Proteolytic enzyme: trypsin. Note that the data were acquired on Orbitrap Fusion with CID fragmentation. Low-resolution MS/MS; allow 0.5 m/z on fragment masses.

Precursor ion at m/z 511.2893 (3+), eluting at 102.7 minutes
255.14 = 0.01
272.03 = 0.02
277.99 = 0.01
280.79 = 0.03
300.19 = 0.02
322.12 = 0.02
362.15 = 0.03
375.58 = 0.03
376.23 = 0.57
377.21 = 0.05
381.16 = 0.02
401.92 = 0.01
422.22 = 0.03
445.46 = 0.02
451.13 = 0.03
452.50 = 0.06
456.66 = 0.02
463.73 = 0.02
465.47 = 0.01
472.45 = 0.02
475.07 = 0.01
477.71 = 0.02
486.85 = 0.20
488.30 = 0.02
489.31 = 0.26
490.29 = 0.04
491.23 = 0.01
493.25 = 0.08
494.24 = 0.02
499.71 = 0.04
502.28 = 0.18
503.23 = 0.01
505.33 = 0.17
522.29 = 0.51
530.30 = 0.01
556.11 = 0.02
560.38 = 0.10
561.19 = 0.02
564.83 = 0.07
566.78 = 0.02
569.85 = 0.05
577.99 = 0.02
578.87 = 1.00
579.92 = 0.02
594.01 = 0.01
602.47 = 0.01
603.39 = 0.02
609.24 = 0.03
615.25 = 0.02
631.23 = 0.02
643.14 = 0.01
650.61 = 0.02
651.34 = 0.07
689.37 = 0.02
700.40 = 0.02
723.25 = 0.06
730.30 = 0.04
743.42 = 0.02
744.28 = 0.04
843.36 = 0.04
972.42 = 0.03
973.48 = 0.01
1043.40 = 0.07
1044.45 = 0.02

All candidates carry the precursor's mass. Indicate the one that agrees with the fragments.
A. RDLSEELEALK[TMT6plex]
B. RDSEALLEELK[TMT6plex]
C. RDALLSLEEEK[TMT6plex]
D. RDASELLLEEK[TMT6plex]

A: RDLSEELEALK[TMT6plex].

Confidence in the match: very strong, 99%
Fragment annotation: y_3^2 280.79, y_1 376.23, y_1 M+1 377.21, b_7^2 422.22, b_8-18^2 477.71, b_8^2 486.85, y_2 489.31, y_2 M+1 490.29, precursor-18^3 505.33, b_9^2 522.29, y_3 560.38, y_3 M+1 561.19, b_10-18^2 569.85, b_10^2 578.87, y_4 689.37, b_6 730.30, b_7 843.36, b_8 972.42, b_8 M+1 973.48, b_9 1043.40, b_9 M+1 1044.45